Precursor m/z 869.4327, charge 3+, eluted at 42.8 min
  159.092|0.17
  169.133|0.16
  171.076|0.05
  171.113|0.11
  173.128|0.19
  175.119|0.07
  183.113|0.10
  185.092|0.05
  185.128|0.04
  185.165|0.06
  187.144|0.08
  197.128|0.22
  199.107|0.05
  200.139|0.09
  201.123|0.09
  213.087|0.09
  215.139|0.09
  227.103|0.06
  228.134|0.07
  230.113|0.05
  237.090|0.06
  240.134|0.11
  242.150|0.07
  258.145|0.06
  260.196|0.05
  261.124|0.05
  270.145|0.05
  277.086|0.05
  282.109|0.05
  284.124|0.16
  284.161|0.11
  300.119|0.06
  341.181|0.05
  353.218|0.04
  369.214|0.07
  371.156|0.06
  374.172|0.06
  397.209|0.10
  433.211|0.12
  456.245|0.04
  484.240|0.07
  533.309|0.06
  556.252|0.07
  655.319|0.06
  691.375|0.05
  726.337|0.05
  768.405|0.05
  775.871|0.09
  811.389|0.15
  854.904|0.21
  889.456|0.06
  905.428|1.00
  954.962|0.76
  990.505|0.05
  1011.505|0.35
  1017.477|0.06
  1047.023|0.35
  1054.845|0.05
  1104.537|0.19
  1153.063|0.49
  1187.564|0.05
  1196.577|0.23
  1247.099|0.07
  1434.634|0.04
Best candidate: LTSPDALVTSAVMTQC[Carbamidomethyl]MRQAGGVGR
Conf.: 99%
PTMs: carbamidomethylation on C16; Elemental formula: C106H184N34O36S3; Precursor mass error: -0.5 ppm; Cleavages seen: 13 of 24; Precursor neutral mass: 2605.276 Da
Annotation: int AV 171.113; int VT-CO 173.128; y1 175.119; int VT-H2O 183.113; int SP 185.092; int AL 185.128; a2 187.144; b2-H2O 197.128; int VT 201.123; int PD 213.087; b2 215.139; int TQ 230.113; int SAV-H2O 240.134; int SAV 258.145; int SPD-H2O 282.109; int PDA 284.124; b3-H2O 284.161; int SPD 300.119; int SPDA 371.156; int PDAL 397.209; y13++ 726.337; y14++ 775.871; y15++ 811.389; y16++ 854.904; y17++ 905.428; y18++ 954.962; y19++ 1011.505; y20++ 1047.023; y21++ 1104.537; y22++ 1153.063; y23-H2O++ 1187.564; y23++ 1196.577; y24++ 1247.099; y13-NH3 1434.634

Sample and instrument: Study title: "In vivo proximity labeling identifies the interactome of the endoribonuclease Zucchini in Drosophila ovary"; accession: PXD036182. Taxonomy: Drosophila melanogaster. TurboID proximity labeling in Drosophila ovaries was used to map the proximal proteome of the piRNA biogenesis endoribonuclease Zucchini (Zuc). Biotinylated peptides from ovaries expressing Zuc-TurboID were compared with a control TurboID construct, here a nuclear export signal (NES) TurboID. Experimental condition: material: ovary; genotype: transgenic Zucchini-TurboID; treatment: bait: Zucchini-TurboID; extract: streptavidin-enriched biotinylated peptides. The digest was prepared with trypsin. Fragmentation was carried out by HCD, with Orbitrap Eclipse as the instrument.